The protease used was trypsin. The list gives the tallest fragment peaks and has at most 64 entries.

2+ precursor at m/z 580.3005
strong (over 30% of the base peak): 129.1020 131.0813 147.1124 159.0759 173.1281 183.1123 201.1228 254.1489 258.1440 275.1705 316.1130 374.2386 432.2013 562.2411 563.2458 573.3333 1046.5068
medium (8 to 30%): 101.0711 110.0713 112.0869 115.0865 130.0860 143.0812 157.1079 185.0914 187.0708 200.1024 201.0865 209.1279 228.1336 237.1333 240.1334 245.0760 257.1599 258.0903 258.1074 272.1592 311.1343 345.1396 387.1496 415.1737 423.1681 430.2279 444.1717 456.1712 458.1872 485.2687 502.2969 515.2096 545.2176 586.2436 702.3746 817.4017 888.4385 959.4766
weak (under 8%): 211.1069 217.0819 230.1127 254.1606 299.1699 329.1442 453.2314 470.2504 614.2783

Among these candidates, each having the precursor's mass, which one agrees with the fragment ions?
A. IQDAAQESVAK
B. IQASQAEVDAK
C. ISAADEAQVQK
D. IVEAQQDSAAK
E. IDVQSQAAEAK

C = ISAADEAQVQK.

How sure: firm
Fragment ions: 147.1124 y1; 275.1705 y2; 374.2386 y3; 502.2969 y4; 573.3333 y5; 702.3746 y6; 817.4017 y7; 888.4385 y8; 959.4766 y9; 1046.5068 y10; 201.1228 b2; 272.1592 b3; 129.1020 y1-H2O; 130.0860 y1-NH3; 257.1599 y2-H2O; 258.1440 y2-NH3; 485.2687 y4-NH3; 183.1123 b2-H2O; 254.1489 b3-H2O; 173.1281 a2; 115.0865 internal-AA-CO; 131.0813 internal-SA-CO; 143.0812 internal-AA; 159.0759 internal-SA; 187.0708 internal-AD; 200.1024 internal-AQ; 201.0865 internal-EA; 217.0819 internal-DE-CO; 228.1336 internal-QV; 230.1127 internal-SAA; 245.0760 internal-DE; 258.1074 internal-AAD; 299.1699 internal-AQV; 311.1343 internal-EAQ-H2O; 316.1130 internal-ADE; 329.1442 internal-EAQ; 345.1396 internal-SAAD; 387.1496 internal-AADE; 444.1717 internal-DEAQ; 101.0711 immonium Q